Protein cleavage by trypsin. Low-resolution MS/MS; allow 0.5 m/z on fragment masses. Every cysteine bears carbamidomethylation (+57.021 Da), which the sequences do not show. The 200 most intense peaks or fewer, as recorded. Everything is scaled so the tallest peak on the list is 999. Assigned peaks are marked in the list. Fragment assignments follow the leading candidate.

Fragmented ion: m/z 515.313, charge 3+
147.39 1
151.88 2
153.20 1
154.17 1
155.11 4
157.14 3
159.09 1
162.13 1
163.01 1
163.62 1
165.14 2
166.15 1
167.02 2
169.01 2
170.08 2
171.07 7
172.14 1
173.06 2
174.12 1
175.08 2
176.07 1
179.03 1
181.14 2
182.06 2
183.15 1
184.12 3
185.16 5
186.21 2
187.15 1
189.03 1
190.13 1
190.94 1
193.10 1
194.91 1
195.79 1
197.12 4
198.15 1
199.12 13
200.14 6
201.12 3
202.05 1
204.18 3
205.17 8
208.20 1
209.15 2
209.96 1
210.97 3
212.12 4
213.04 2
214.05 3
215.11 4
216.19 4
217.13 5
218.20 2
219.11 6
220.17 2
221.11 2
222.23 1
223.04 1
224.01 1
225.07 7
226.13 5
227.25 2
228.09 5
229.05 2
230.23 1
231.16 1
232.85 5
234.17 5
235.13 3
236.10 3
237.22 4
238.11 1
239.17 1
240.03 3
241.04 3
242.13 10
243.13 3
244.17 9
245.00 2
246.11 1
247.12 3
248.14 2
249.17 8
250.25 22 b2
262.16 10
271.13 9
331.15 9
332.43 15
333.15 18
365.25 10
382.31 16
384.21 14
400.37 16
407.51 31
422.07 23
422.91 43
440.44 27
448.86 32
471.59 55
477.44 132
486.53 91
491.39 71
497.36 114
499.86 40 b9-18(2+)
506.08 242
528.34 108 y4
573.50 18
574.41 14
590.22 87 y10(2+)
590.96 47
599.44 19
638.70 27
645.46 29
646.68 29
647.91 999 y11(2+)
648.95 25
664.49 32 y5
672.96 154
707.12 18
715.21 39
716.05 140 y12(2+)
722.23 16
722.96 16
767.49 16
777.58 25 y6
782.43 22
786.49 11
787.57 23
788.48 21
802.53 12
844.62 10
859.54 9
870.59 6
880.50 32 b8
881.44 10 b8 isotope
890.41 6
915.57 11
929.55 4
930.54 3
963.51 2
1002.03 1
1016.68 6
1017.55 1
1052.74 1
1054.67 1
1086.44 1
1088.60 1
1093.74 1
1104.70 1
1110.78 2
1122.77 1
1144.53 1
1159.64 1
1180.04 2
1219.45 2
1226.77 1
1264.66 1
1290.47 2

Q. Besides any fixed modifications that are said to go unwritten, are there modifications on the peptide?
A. Yes, the peptide has a heavy SILAC label on K2, a heavy SILAC label on K9 and a heavy SILAC label on R13.

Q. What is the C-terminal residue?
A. The residue is arginine (R).

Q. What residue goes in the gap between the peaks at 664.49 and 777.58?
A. The observed gap, 113.09, agrees with the residue mass of leucine or isoleucine (L/I), 113.08.

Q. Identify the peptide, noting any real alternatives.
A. IK[Label:13C(6)15N(2)]DGTMILK[Label:13C(6)15N(2)]PVFR[Label:13C(6)15N(4)]
Estimated confidence: very high, 99%

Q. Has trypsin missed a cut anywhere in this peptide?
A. No missed sites.

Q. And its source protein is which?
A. Glutamyl-aminopeptidase (NWMN_1638, A0A0H3KH34), residues 262 to 274.